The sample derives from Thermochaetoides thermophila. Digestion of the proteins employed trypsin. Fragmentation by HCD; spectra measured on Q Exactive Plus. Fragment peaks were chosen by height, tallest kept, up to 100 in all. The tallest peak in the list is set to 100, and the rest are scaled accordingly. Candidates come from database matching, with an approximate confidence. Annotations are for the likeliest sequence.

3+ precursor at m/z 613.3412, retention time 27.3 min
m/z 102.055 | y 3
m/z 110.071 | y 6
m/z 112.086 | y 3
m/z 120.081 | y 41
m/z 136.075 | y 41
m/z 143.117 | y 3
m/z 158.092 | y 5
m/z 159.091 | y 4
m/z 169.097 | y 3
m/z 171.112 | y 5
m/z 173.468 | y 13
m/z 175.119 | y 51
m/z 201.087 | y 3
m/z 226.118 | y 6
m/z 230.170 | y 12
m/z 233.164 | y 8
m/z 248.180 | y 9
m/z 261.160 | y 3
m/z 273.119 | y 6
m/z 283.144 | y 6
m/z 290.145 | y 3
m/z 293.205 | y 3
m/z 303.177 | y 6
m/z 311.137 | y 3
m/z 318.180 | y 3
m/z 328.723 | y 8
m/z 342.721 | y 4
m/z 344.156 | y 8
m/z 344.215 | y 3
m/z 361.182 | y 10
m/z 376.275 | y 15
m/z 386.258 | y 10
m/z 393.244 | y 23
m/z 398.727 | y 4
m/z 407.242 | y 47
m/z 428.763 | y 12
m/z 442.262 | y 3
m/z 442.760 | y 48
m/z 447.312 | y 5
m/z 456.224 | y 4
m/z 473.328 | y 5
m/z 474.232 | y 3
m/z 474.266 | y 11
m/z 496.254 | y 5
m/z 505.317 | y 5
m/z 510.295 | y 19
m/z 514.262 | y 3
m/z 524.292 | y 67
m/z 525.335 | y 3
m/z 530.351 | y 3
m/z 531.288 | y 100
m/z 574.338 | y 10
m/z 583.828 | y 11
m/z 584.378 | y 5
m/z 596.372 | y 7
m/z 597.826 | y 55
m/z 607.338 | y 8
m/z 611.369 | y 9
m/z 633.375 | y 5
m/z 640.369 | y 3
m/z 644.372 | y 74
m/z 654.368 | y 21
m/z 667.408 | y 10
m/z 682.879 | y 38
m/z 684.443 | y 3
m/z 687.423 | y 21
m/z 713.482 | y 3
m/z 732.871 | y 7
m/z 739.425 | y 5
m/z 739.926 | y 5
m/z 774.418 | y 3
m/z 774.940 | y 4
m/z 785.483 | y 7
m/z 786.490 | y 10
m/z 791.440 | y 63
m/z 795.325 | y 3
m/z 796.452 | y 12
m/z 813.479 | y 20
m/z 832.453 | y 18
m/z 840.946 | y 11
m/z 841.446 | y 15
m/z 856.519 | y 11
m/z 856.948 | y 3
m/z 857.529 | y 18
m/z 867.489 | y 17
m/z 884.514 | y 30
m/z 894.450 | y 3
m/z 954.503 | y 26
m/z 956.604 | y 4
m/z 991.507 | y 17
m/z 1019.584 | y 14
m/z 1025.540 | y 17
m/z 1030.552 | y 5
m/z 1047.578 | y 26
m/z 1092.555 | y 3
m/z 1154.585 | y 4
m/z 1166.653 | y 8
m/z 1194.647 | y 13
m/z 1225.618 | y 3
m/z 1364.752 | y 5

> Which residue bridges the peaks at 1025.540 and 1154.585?
The observed gap, 129.045, agrees with the residue mass of glutamate (E), 129.043.

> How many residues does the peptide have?
15 amino acid residues.

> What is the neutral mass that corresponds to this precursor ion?
From (m/z − 1.00728) × 3 we get 1837.002 Da.

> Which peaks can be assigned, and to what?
[(175.119, "y1"), (290.145, "y2"), (361.182, "y3"), (474.266, "y4"), (531.288, "y5"), (644.372, "y6"), (791.440, "y7"), (954.503, "y8"), (1025.540, "y9"), (1154.585, "y10"), (1225.618, "y11"), (342.721, "b5²⁺"), (813.479, "b6"), (407.242, "b6²⁺"), (884.514, "b7"), (442.760, "b7²⁺"), (1047.578, "b8"), (524.292, "b8²⁺"), (1194.647, "b9"), (597.826, "b9²⁺"), (654.368, "b10²⁺"), (1364.752, "b11"), (682.879, "b11²⁺"), (739.425, "b12²⁺"), (774.940, "b13²⁺"), (832.453, "b14²⁺"), (158.092, "y1-NH3"), (273.119, "y2-NH3"), (344.156, "y3-NH3"), (514.262, "y5-NH3"), (774.418, "y7-NH3"), (525.335, "b3-NH3"), (596.372, "b4-NH3"), (667.408, "b5-NH3"), (796.452, "b6-NH3"), (398.727, "b6-NH3²⁺"), (867.489, "b7-NH3"), (1030.552, "b8-NH3"), (785.483, "a6"), (856.519, "a7"), (1019.584, "a8"), (1166.653, "a9"), (607.338, "parent-H2O³⁺"), (143.117, "internal-LG-CO"), (171.112, "internal-LG"), (201.087, "internal-AE"), (233.164, "internal-FL-CO"), (261.160, "internal-FL"), (283.144, "internal-YF-CO"), (311.137, "internal-YF"), (318.180, "internal-FLG"), (102.055, "imm(E)"), (112.086, "imm(R-NH3)"), (120.081, "imm(F)"), (136.075, "imm(Y)"), (230.170, "intact tag"), (739.926, "b12²⁺ isotope")]

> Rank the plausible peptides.
(+229.16)-RVGAAEAYFLGIADR [0.99]

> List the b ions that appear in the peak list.
b5, b6, b7, b8, b9, b10, b11, b12, b13 and b14.

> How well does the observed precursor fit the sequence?
The deviation from the calculated m/z of 613.3423 is -1.7 ppm.

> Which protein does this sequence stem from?
Uncharacterized protein (CTHT_0018780, G0S2X0, Chaetomium thermophilum), residues 242 to 256.

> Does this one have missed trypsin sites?
Yes, 1; the enzyme did not cut after R1.